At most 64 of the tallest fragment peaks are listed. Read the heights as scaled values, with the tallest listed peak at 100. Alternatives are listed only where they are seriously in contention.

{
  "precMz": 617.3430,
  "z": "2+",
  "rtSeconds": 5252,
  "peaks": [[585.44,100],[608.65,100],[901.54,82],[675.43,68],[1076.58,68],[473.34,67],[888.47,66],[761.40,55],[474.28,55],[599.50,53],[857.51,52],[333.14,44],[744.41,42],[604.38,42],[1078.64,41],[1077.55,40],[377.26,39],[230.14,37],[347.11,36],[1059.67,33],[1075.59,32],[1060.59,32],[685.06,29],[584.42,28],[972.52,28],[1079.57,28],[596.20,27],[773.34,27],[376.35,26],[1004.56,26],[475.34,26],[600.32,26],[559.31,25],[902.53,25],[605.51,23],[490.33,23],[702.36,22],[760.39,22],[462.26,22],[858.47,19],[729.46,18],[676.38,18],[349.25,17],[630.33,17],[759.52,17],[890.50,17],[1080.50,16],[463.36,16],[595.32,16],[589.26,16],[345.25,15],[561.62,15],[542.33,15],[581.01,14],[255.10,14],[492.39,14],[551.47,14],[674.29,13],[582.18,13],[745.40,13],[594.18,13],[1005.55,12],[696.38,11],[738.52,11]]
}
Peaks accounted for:
333.14 y3
462.26 y4
559.31 y5
630.33 y6
744.41 y7
857.51 y8
377.26 b1
490.33 b2
604.38 b3
675.43 b4
901.54 b6
972.52 b7
1059.67 b8
542.33 y5-NH3
349.25 a1
608.65 precursor-H2O++
676.38 b4 13C
745.40 y7 13C
858.47 y8 13C
902.53 b6 13C
Possible peptides:
- [TMT6plex]-FLNAPEASR 99%
Mass error: -0.1 ppm; Protein's organism: Mus musculus; Cleavage: one end was not made by the enzyme

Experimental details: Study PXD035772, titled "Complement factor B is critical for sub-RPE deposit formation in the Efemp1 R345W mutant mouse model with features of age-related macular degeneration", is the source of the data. Organism: Mus musculus. Protease for the digest: trypsin. Mass spectrometer: Orbitrap Fusion Lumos. Fragmentation method: CID. Fragment tolerance: 0.5 m/z.